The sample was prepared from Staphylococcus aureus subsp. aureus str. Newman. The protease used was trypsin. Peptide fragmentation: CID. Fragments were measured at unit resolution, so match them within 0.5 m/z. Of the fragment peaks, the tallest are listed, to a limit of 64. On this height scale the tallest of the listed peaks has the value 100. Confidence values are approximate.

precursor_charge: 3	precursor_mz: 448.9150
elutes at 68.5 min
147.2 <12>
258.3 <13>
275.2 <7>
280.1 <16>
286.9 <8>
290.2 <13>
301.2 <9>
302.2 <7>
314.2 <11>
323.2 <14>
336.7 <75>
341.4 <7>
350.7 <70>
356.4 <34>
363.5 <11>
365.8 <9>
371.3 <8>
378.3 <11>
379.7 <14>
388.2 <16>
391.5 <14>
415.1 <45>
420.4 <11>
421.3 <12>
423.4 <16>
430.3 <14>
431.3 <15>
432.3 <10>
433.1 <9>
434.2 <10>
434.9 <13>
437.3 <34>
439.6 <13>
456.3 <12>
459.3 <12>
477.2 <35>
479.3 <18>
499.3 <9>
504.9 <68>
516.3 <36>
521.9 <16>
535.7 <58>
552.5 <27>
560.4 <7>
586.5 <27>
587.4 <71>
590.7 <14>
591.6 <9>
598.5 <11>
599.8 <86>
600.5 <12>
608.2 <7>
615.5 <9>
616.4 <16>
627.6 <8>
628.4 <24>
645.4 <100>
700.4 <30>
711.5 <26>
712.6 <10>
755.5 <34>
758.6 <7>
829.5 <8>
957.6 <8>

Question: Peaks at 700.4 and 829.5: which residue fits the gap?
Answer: The gap is 129.1, which matches glutamate (E), residue mass 129.0.

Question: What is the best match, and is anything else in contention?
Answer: ARLDMLEQLQK [99%]

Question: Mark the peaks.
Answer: y(1) = 147.2, y(2) = 275.2, y(5)^2 or b(3)-H2O = 323.2, b(3) = 341.4, b(6)^2 = 350.7, y(6)^2 = 379.7, y(3) = 388.2, b(7)^2 = 415.1, b(4) = 456.3, b(8)^2 = 479.3, y(4)-NH3 = 499.3, y(4) = 516.3, b(9)^2 = 535.7, b(5) = 587.4, b(10)^2 = 599.8, y(5)-NH3 or y(10)-H2O^2 = 628.4, y(5) = 645.4, b(6) = 700.4, y(6) = 758.6, b(7) = 829.5, b(8) = 957.6